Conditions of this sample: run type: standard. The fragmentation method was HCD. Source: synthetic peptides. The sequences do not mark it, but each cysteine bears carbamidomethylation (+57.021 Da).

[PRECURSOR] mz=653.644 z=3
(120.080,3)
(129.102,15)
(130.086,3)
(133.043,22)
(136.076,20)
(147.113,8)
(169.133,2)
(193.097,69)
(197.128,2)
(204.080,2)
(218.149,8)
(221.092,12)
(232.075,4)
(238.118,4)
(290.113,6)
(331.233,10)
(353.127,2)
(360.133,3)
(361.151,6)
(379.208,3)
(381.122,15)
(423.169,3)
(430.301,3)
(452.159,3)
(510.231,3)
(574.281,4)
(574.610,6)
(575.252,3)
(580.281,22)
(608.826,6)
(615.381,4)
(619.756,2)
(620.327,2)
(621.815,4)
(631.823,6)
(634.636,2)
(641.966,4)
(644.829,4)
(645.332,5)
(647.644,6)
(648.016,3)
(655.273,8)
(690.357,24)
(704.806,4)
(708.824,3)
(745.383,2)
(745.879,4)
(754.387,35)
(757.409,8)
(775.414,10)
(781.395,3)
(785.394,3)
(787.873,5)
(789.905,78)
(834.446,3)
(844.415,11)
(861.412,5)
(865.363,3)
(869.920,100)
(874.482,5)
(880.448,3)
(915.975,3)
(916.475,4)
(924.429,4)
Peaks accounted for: 147.113 -> y1, 218.149 -> y2, 331.233 -> y3, 430.301 -> y4, 615.381 -> y6, 775.414 -> y7, 874.482 -> y8, 608.826 -> y11^2+, 690.357 -> y12^2+, 754.387 -> y13^2+, 789.905 -> y14^2+, 869.920 -> y15^2+, 580.281 -> y15^3+, 634.636 -> y16^3+, 221.092 -> b2, 381.122 -> b3, 452.159 -> b4, 129.102 -> y1-H2O, 130.086 -> y1-NH3, 745.383 -> y13-H2O^2+, 745.879 -> y13-NH3^2+, 781.395 -> y14-NH3^2+, 861.412 -> y15-NH3^2+, 193.097 -> a2, 353.127 -> a3, 647.644 -> prec-H2O^3+, 204.080 -> internal CA-CO, 232.075 -> internal CA, 360.133 -> internal CAQ, 133.043 -> imm. C(cam), 136.076 -> imm. Y
Top hit: GYCAQYRGEVCNAVLAK
Confidence: confident
Lower-ranked matches: n/a
PTMs: only the fixed ones | Elemental formula: C83H131N25O26S2 | Cleavages seen: 13 of 16